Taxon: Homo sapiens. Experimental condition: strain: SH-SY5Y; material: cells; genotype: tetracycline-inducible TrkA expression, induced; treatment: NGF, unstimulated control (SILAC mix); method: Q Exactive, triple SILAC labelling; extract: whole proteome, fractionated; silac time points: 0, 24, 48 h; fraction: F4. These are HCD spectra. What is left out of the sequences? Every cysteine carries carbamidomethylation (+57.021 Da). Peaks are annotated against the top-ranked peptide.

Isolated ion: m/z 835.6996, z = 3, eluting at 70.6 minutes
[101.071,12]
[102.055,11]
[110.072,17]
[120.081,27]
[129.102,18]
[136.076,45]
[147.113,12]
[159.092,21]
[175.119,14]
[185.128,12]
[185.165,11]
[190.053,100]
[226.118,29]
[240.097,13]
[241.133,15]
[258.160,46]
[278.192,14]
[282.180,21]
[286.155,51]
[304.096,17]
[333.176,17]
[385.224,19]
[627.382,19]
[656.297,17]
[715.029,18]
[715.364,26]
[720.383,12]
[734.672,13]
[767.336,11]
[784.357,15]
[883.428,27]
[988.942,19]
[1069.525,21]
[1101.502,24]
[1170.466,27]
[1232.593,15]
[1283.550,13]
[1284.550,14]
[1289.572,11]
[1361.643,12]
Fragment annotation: 147.11 -> y1 +K, 333.18 -> y3 +GE, 656.30 -> y6 +HAD, 784.36 -> y7 +Q, 883.43 -> y8 +V, 1069.53 -> y10 +SV, 1232.59 -> y11 +Y, 1361.64 -> y12 +E, 988.94 -> y18 2+, 1101.50 -> y20 2+ +PQ, 734.67 -> y20 3+, 190.05 -> b1 +[Acetyl]-M[Oxidation], 304.10 -> b2 +N, 129.10 -> y1-H2O, 767.34 -> y7-NH3, 240.10 -> b2-CH4SO, 226.12 -> PQ internal, 101.07 -> immonium Q, 102.06 -> immonium E, 110.07 -> immonium H, 136.08 -> immonium Y
Rank 1: [Acetyl]-M[Oxidation]NPQGSEQDVEYSVVQHADGEK
Match probability: 0.99
Elemental formula: C103H157N29O42S
Precursor mass error: +0.3 ppm
Share of listed intensity explained: 55%
Protein: Prospero homeobox protein 1 (PROX1, Q92786)
Protein positions: 45-66
Species: Homo sapiens
Observed mass: 2504.077 Da